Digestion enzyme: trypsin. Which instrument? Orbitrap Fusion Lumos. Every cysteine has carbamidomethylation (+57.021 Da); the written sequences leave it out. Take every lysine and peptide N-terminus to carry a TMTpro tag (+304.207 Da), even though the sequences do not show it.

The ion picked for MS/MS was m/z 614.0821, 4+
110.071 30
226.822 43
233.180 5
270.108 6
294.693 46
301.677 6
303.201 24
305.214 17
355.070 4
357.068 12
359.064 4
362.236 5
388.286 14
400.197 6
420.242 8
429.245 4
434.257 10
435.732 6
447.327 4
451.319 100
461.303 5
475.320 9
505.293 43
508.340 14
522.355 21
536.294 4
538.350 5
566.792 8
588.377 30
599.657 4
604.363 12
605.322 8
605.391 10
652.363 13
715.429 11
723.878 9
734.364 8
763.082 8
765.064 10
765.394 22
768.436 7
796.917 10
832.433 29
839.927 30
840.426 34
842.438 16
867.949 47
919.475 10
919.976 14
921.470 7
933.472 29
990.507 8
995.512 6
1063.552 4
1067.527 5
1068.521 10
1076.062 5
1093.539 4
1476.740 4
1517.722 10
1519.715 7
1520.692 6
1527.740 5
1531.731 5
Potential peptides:
1. GLEEDAEGLRAFAAMHK (prob. 0.99)
Modified residues: only the fixed ones
Formula: C95[13C]14H175N25[15N]4O32S
Calculated mass: 2452.3030 Da
Mass error: -1.5 ppm
Intensity explained: 41%
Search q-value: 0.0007
Residues the ladder does not order: E4-A6, E7-F12
Peaks accounted for: 451.319 [y1]; 867.949 [b14^2]; 294.693 [y2^2]; 110.071 [imm. H]; 588.377 [y2]; 832.433 [b13^2]; 933.472 [b15^2]; 305.214 [tag ion]; 604.363 [b3]; 796.917 [b12^2]; 919.475 [b6]; 475.320 [b2]; 362.236 [b1]; 447.327 [a2]